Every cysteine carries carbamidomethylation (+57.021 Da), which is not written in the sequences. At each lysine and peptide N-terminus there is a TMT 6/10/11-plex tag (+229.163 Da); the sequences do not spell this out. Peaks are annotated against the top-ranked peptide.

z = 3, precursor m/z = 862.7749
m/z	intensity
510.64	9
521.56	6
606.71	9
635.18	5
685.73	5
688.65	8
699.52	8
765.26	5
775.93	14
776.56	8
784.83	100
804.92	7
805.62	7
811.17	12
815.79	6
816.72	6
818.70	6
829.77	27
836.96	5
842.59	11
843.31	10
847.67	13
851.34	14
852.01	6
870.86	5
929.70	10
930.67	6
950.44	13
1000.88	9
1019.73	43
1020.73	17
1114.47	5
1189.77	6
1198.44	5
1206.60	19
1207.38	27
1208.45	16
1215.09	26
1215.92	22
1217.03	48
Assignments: 688.65 = y6, 929.70 = y8 +IQ, 1189.77 = y10 +ME, 784.83 = y13++ +LNE(na), 870.86 = y15++ +GD, 1000.88 = y17++ +ME, 847.67 = b3 +KME, 1019.73 = b5 +GD, 510.64 = b5++, 699.52 = b8++ +LNE(na), 765.26 = b9++ +M, 829.77 = b10++ +E, 950.44 = b12++ +IQ, 1114.47 = b15++ +LSQ, 1206.60 = b17++ +AN, 930.67 = y8 isotope, 1020.73 = b5 isotope
Candidate: KMEGDLNEMEIQLSQANR, carrying a sodium ion in place of a proton (+21.982 Da) at an undetermined site - 90%
Neutral mass: 2585.303 Da

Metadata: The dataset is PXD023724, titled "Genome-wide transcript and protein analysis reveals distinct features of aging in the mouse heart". The sample analysed here came from Mus musculus. Sample details: strain: Diversity Outbred; material: heart; mixed in run: 10 mice of ages 6, 12 and 18 months, both sexes. The digest was prepared with trypsin. Mass spectrometer: Orbitrap Fusion. Fragmentation method: CID. Fragment m/z values are accurate only to about 0.5.